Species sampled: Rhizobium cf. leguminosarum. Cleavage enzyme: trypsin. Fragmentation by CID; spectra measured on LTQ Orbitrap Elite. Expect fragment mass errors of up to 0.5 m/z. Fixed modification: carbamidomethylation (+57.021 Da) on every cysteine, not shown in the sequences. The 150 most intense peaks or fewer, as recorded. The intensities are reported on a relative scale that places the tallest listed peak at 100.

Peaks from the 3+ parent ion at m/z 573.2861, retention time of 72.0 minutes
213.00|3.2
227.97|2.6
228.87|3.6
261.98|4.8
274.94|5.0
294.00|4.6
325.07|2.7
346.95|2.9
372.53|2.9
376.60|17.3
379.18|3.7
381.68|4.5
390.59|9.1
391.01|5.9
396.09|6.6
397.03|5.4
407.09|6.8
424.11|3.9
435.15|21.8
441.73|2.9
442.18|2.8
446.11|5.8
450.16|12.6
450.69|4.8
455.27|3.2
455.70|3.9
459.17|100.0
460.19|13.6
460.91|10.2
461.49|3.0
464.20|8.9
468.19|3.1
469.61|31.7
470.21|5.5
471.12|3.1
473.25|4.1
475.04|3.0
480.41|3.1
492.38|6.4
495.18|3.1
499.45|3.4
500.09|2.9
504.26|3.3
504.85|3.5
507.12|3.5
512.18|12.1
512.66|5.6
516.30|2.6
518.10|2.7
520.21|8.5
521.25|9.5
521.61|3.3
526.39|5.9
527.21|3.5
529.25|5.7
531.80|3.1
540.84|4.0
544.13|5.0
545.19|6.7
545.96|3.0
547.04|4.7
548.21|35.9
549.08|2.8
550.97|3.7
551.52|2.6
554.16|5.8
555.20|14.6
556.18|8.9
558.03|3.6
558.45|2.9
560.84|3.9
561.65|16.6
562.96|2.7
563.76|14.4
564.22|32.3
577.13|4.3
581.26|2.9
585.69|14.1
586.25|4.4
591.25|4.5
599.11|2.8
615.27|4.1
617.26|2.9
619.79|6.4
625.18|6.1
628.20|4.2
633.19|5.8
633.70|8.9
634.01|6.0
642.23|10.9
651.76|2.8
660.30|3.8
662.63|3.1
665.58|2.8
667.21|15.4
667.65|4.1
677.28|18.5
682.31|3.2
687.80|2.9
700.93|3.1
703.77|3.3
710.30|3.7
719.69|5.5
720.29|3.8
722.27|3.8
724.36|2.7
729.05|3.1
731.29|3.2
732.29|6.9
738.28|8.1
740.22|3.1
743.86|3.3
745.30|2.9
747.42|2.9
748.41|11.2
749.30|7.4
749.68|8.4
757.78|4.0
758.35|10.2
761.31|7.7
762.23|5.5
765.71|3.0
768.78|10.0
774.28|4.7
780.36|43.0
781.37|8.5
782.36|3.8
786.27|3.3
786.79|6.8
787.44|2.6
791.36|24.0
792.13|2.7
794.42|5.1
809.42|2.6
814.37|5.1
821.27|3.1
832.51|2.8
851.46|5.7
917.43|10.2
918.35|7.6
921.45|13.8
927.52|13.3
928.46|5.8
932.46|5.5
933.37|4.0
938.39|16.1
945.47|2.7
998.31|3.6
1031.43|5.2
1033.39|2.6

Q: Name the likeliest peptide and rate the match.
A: TTVHDIIFNELCAGK, probability 0.90

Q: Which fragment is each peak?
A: b7+ 780.36, y5+ 548.21, y8++ 469.61, y7+ 791.36, y4+ 435.15, y6+ 677.28, y8+ 938.39, b6+ 667.21, b10++ 585.69, b8+ 927.52, b9-H2O++ 512.18, b11++ 642.23, y8-H2O++ 460.91, y13++ or b13++ 758.35, b9++ 521.25, b7++ 390.59, b8++ 464.20, b7+ isotope 781.37, b5+ 554.16, b8+ isotope 928.46, y5+ isotope 549.08

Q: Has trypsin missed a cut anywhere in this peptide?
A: None.

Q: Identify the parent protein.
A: Aspartate racemase family protein (DLJ82_1368, A0A2Z4YFD1, Rhizobium leguminosarum), residues 191 to 205 (other genes whose proteins hold it: 16).

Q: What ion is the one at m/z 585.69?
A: m/z 585.69 corresponds to b10++, i.e. the first 10 residues (TTVHDIIFNE), charge 2+.

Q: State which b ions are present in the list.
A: b5, b6, b7, b8, b9, b10 and b11.